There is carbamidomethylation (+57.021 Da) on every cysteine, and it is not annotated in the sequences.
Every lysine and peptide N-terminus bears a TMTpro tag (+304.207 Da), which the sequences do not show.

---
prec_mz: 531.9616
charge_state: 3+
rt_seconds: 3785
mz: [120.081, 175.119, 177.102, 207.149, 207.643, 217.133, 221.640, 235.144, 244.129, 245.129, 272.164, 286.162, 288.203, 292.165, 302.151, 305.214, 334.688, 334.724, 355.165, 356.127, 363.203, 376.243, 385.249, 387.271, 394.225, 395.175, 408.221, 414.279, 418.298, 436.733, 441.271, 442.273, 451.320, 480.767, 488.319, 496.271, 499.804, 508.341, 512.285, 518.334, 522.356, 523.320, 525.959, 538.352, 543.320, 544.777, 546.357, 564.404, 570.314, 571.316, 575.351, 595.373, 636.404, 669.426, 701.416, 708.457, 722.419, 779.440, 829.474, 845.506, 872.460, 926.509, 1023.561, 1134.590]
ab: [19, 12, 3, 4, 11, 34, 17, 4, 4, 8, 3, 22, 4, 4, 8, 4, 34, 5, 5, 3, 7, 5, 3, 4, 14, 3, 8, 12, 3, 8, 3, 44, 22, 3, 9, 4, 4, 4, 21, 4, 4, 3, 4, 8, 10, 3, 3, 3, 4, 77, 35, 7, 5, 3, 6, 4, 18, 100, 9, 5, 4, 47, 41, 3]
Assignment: HEPFGFSTVLR (confidence 99%)
Formula: C68[13C]7H113N17[15N]2O19 | Calculated monoisotopic mass: 1592.8636 Da | Share of listed intensity explained: 76% | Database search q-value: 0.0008 | Taxon: Mus musculus | Neutral mass: 1592.863 Da
Ions assigned: 175.12: y1, 288.20: y2, 387.27: y3, 488.32: y4, 575.35: y5, 722.42: y6, 779.44: y7, 926.51: y8, 1023.56: y9, 512.29: y9^2, 442.27: b1, 221.64: b1^2, 571.32: b2, 286.16: b2^2, 334.69: b3^2, 408.22: b4^2, 872.46: b5, 436.73: b5^2, 1134.59: y10-H2O, 544.78: b7-H2O^2, 414.28: a1, 543.32: a2, 525.96: precursor-H2O^3, 217.13: internal PF-CO, 245.13: internal PF, 302.15: internal PFG, 120.08: imm(F), 305.21: tag ion

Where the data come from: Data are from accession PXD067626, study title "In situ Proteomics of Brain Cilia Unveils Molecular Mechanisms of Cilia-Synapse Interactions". Sample source (organism): Mus musculus. Conditions of this sample: extract: streptavidin-enriched biotinylated proteins; fraction: fraction 9. Digested with trypsin. These are HCD spectra.